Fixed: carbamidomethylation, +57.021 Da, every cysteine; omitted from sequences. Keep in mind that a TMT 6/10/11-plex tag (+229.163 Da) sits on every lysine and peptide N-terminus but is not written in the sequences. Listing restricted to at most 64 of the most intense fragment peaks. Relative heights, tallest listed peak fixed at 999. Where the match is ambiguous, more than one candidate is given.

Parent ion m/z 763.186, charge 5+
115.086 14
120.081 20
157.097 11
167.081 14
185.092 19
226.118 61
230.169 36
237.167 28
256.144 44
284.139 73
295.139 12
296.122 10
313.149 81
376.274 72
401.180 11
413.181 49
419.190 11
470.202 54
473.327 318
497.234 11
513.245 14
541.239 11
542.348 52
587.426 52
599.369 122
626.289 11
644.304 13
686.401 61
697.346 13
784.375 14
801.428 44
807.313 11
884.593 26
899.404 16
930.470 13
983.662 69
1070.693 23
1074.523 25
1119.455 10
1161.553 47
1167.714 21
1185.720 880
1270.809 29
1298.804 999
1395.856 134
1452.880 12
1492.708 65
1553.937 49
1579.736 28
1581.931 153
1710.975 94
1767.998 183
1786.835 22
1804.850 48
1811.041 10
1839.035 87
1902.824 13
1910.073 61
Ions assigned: 376.27 (y1), 473.33 (y2), 237.17 (y2^2), 697.35 (y4), 784.38 (y5), 899.40 (y6), 1902.82 (y16), 587.43 (b1), 884.59 (b4), 983.66 (b5), 1070.69 (b6), 1185.72 (b7), 1298.80 (b8), 1395.86 (b9), 1581.93 (b10), 1710.98 (b11), 1768.00 (b12), 1839.04 (b13), 1910.07 (b14), 542.35 (y3-H3PO4), 599.37 (y4-H3PO4), 686.40 (y5-H3PO4), 801.43 (y6-H3PO4), 930.47 (y7-H3PO4), 1074.52 (y9-H3PO4), 1161.55 (y10-H3PO4), 1492.71 (y13-H3PO4), 1579.74 (y14-H3PO4), 1804.85 (y16-H3PO4), 1167.71 (b7-H2O), 1270.81 (a8), 1553.94 (a10), 1811.04 (a13), 157.10 (PS-CO internal), 167.08 (PS-H2O internal), 185.09 (PS internal), 226.12 (PQ internal), 256.14 (PW-CO internal), 284.14 (PW internal), 295.14 (PQS-H2O internal), 313.15 (PQS internal), 413.18 (PWE internal), 419.19 (SPSF internal), 470.20 (PWEG internal), 497.23 (PQSPS internal), 541.24 (PWEGA internal), 644.30 (PQSPSF internal), 120.08 (Imm-F), 230.17 (cleaved tag)
Proposed sequence: KPSLVSDLPWEGAAPQSPSFSGSEDSGS(+79.97)PK (0.99)
Chemical formula: C157[13C]12H263N37[15N]3O57P
Explained intensity: 97%
Bonds covered: 17 of 29
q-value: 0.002
From protein: Beta-2-syntrophin (SNTB2, Q13425)
Residues whose order the peaks leave open: P2-L4, P15-E24, G27-S28

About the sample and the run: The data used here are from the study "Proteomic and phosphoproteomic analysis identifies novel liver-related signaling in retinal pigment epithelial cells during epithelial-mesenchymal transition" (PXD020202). Taxonomy: Homo sapiens. Conditions of this sample: strain: hiPSC-derived retinal pigment epithelium (from IMR-90 fibroblast iPSCs); material: cells. Proteolytic enzyme: trypsin. MS instrument: Q Exactive. Multiply charged fragments may be listed at their singly charged m/z, since the data were charge-deconvoluted.